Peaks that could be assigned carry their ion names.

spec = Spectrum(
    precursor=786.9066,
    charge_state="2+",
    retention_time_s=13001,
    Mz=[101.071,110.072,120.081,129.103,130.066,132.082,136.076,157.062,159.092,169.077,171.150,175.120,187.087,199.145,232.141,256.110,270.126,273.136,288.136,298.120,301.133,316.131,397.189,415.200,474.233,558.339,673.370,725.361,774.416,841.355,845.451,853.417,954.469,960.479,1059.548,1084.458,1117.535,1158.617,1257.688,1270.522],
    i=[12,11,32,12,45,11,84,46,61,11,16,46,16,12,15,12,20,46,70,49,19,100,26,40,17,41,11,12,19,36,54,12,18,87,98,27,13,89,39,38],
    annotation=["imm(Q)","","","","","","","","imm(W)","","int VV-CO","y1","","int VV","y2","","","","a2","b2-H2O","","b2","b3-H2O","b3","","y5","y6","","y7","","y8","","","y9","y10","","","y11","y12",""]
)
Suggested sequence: EWVVVDATDQVVGR
Confidence in the match: 0.99
Modified residues: none; Chemical formula: C69H109N19O23; Theoretical neutral mass: 1571.7944 Da; Share of listed intensity explained: 62%; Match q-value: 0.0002; Residues whose order the peaks leave open: E1-W2, Q10-V12

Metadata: Experimental condition: organism: human gut metagenome; material: feces; clinical group: healthy. Digestion of the proteins employed trypsin. MS instrument: orbitrap | fragmentation: HCD.